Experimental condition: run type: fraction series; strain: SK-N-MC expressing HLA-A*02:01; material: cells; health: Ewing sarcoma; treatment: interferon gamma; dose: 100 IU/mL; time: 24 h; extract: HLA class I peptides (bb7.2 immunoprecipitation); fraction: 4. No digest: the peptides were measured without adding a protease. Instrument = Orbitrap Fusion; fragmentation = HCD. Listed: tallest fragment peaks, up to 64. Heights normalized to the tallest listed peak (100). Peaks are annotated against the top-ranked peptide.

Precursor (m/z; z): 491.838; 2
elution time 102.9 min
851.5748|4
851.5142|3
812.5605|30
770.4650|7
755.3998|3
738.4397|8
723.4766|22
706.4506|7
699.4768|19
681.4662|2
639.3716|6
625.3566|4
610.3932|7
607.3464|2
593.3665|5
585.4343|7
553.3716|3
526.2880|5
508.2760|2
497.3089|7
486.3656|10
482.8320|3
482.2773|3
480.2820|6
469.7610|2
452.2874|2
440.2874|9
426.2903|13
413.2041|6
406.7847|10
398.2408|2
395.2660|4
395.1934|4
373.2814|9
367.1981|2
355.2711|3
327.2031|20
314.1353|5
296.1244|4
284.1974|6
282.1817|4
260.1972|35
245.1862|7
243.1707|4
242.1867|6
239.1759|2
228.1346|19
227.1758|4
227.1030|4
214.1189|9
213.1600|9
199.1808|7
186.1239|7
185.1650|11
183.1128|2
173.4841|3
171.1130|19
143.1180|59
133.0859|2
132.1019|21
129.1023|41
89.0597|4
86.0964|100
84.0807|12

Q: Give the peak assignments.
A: y1 (132.1019) | y2 (260.1972) | y3 (373.2814) | y4 (486.3656) | y5 (585.4343) | y6 (699.4768) | y7 (812.5605) | y7^2+ (406.7847) | b2 (171.1130) | b3 (284.1974) | b4 (398.2408) | b5 (497.3089) | b6 (610.3932) | b7 (723.4766) | b8 (851.5748) | b8^2+ (426.2903) | y2-H2O (242.1867) | y2-NH3 (243.1707) | y3-H2O (355.2711) | b5-NH3 (480.2820) | b6-NH3 (593.3665) | b7-NH3 (706.4506) | a2 (143.1180) | parent-H2O^2+ (482.8320) | VL-CO internal (185.1650) | NV-CO internal (186.1239) | IL-CO internal (199.1808) | VL internal (213.1600) | NV internal (214.1189) | IL internal (227.1758) | LN internal (228.1346) | LNV internal (327.2031) | ILNV internal (440.2874) | imm K-NH3 (84.0807) | imm L/I (86.0964)

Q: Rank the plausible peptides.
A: GILNVLIKL
Assignment confidence: 0.99

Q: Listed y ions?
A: y1, y2, y3, y4, y5, y6 and y7.

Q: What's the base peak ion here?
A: m/z 86.0964 is due to imm L/I, that is, the immonium ion of leucine or isoleucine.